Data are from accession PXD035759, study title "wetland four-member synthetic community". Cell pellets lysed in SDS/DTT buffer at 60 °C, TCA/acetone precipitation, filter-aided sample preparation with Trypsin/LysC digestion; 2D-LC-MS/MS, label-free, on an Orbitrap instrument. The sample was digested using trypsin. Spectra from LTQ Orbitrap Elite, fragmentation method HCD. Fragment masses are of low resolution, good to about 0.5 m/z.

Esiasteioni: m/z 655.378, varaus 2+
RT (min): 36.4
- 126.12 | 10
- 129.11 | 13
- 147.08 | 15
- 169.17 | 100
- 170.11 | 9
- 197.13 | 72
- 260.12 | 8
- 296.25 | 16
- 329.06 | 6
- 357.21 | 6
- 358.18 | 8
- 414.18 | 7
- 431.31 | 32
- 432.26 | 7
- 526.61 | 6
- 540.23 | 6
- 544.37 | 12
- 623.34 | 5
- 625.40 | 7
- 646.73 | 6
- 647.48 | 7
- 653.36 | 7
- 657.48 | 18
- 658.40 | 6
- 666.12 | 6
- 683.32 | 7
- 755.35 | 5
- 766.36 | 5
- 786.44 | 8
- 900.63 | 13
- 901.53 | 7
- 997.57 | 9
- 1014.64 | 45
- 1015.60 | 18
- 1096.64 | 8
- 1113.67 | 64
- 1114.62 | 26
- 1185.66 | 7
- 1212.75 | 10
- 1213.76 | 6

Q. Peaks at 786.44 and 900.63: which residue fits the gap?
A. Measured gap 114.19 versus residue mass 114.04: a match to asparagine (N).

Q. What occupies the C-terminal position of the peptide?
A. K (lysine).

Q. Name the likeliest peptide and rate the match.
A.
* PVVNNELLGNLK, 99%

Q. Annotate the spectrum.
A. y1-H2O = 129.11, y1 = 147.08, a2 = 169.17, b2 = 197.13, y2 = 260.12, b3 = 296.25, y3-NH3 = 357.21, y4-NH3 = 414.18, y4 = 431.31, y4 isotope = 432.26, y5 = 544.37, a6 = 625.40, b6 = 653.36, y6 = 657.48, y6 isotope = 658.40, b7 = 766.36, y7 = 786.44, y8 = 900.63, y8 isotope = 901.53, y9-NH3 = 997.57, y9 = 1014.64, y9 isotope = 1015.60, y10-NH3 = 1096.64, y10 = 1113.67, y10 isotope = 1114.62, y11 = 1212.75, y11 isotope = 1213.76

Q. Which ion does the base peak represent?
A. The m/z 169.17 peak is a2, meaning the first 2 residues (PV), charge 1+, minus CO.

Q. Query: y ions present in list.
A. y1, y2, y4, y5, y6, y7, y8, y9, y10 and y11.

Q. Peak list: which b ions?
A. b2, b3, b6 and b7.